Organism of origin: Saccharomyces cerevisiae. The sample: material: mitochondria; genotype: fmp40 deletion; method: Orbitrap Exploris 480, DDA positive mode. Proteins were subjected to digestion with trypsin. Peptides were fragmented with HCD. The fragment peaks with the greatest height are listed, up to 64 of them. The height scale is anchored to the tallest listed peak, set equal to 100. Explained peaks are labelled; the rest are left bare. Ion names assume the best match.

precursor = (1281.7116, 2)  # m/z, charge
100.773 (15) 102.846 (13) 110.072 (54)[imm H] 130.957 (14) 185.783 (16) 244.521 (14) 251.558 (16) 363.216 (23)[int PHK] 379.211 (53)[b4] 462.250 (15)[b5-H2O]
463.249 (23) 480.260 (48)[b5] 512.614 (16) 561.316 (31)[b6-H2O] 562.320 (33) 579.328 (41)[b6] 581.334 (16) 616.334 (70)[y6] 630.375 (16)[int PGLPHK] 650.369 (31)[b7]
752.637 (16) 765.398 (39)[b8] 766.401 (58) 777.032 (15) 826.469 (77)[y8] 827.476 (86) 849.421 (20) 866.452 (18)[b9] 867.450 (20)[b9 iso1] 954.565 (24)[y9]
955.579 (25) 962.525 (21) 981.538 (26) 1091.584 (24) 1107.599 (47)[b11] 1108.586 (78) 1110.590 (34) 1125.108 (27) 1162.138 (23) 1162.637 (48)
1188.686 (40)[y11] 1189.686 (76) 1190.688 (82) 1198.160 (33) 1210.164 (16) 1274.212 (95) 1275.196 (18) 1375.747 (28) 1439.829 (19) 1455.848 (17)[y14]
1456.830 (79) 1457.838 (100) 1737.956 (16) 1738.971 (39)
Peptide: AVAHTVADTLQPGLPHKPLPSDLGK
Assignment confidence: probable, 90%
Error: +4.7 ppm
Share of listed intensity explained: 34%
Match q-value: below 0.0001
Species: Saccharomyces cerevisiae
Neutral mass: 2561.409 Da